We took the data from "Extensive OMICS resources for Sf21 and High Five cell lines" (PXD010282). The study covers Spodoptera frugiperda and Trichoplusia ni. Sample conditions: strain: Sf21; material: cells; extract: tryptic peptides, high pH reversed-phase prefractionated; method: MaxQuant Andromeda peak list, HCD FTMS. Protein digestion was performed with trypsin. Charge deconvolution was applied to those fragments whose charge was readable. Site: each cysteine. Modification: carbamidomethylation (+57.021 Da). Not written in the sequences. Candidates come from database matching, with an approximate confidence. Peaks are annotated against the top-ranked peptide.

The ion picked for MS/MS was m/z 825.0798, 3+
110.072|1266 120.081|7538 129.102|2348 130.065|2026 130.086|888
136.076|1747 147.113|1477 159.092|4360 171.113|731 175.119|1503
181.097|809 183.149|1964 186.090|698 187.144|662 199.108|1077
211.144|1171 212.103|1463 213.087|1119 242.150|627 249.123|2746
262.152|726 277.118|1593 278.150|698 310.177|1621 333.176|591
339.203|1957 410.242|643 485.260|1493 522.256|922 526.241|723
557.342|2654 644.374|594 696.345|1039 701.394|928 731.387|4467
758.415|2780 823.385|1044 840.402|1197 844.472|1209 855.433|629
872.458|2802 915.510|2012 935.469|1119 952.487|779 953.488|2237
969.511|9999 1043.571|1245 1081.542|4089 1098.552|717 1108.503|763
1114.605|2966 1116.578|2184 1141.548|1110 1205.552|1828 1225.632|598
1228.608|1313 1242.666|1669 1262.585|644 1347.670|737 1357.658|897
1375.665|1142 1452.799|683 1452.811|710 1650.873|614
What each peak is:
- 175.119: y1 +R
- 262.152: y2 +S
- 557.342: y5 +PVV
- 644.374: y6 +S
- 701.394: y7 +G
- 758.415: y8 +G
- 872.458: y9 +N
- 969.511: y10 +P
- 485.260: y10^2
- 1116.578: y11 +F
- 277.118: b2 +FE
- 1357.658: b13
- 855.433: y9-17
- 952.487: y10-17
- 1141.548: b23-17^2
- 249.123: a2
- 171.113: internal-GL
- 212.103: internal-PN
- 242.150: internal-LQ
- 526.241: internal-PGYAH
- 110.072: immonium H
- 120.081: immonium F
- 136.076: immonium Y
Likeliest peptide: FEPGYAHGLGSLQFPNGGSPVVSR
Posterior probability: 90%
Modifications: none
Backbone bonds with an ion: 10 of 23
Residues whose order the peaks leave open: F1-E2, P3-Q13, P20-V22